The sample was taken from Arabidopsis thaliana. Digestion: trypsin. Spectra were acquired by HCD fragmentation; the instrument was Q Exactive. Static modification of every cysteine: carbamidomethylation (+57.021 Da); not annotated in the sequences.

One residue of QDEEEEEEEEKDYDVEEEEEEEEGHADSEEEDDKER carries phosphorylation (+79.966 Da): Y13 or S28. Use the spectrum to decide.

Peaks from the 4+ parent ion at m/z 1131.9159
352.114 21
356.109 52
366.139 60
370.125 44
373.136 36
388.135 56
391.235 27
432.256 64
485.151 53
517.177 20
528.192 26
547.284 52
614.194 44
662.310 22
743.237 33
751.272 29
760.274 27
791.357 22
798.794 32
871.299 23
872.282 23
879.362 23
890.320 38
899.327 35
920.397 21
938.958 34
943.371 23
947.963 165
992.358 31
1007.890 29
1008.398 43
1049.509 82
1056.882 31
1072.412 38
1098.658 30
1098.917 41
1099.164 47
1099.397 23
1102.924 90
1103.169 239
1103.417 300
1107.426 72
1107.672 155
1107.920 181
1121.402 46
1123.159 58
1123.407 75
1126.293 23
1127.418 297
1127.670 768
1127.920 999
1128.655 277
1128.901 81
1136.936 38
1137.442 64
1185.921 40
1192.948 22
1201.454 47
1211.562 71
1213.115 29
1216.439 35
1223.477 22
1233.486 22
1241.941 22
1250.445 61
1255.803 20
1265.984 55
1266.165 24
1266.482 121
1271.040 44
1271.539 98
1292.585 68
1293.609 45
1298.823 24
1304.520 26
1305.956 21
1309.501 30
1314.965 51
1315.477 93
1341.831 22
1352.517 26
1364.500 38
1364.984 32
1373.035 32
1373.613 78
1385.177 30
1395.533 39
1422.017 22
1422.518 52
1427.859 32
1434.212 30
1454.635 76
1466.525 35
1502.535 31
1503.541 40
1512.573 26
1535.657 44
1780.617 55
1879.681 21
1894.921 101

The modification sits at S28, so the peptide is QDEEEEEEEEKDYDVEEEEEEEEGHADS(ph)EEEDDKER. Ion evidence (y18^2+ at 1121.402, y20^2+ at 1250.445 and y21^2+ at 1314.965) fits S28, not Y13.

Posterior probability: 0.99
Ion assignments: b3-17 (356.109), internal-EEE-18 (370.125), b3 (373.136), internal-EEE (388.135), y3 (432.256), b4-17 (485.151), internal-EEEE (517.177), y4 (547.284), b5-17 (614.194), y5 (662.310), b6-17 (743.237), b12-18^2+ (751.272), y6 (791.357), y13^2+ (798.794), b7-18 (871.299), b7-17 (872.282), b14-18^2+ (890.320), b14^2+ (899.327), y7 (920.397), y16-98^2+ (943.371), y16^2+ (992.358), y17-98^2+ (1007.890), y17-98^2+ isotope (1008.398), y17^2+ (1056.882), y18-98^2+ (1072.412), precursor-98^4+ (1107.426), precursor-98^4+ isotope (1107.672), precursor-98^4+ 2nd isotope (1107.920), y18^2+ (1121.402), precursor-18^4+ (1127.418), precursor-18^4+ isotope (1127.670), precursor-18^4+ 2nd isotope (1127.920), y19-98^2+ (1136.936), y19-98^2+ isotope (1137.442), y19^2+ (1185.921), y20-98^2+ (1201.454), y9 (1216.439), y10-98 (1233.486), y20-17^2+ (1241.941), y20^2+ (1250.445), y30^3+ (1255.803), y21-98^2+ (1265.984), y21-98^2+ isotope (1266.482), y31^3+ (1298.823), y11-98 (1304.520), y21-18^2+ (1305.956), y21^2+ (1314.965), y21^2+ isotope (1315.477), y32^3+ (1341.831), y22^2+ (1364.500), y23-98^2+ (1373.035), y23^2+ (1422.017), y23^2+ isotope (1422.518), y34^3+ (1427.859), b12-17 (1502.535), y24^2+ (1503.541), b14-17 (1780.617), b15-17 (1879.681)